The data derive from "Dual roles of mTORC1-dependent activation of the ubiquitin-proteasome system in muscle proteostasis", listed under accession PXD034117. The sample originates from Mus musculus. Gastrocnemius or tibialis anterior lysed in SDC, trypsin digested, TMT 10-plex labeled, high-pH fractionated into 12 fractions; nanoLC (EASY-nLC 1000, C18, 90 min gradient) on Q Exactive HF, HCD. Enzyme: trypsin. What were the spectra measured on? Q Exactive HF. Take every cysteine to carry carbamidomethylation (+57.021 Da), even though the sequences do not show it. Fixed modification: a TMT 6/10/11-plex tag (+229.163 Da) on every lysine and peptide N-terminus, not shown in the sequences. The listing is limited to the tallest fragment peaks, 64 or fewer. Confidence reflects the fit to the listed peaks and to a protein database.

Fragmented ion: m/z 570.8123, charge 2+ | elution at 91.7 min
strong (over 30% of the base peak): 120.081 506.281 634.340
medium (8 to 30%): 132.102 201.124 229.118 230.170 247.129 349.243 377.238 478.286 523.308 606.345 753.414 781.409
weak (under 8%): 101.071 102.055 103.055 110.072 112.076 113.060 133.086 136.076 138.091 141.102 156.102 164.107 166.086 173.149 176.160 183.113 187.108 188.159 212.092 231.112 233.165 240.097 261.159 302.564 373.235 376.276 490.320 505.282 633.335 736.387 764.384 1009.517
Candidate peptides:
1) FEQFLDI (secure, 99%)
Formula: C52[13C]4H82N9[15N]O15
Calculated mass: 1139.6066 Da
Precursor error: +3.0 ppm
Cleavages seen: 6 of 6
Protein's organism: Mus musculus
Order not shown by the fragments: none
Peak labels:
101.071,imm Q
102.055,imm E
120.081,imm F
132.102,y1
229.118,y2-18
230.170,intact tag
233.165,internal-FL-28
247.129,y2
261.159,internal-FL
349.243,a1
377.238,b1
478.286,a2
506.281,b2
606.345,a3
634.340,b3
753.414,a4
764.384,y6
781.409,b4
1009.517,b6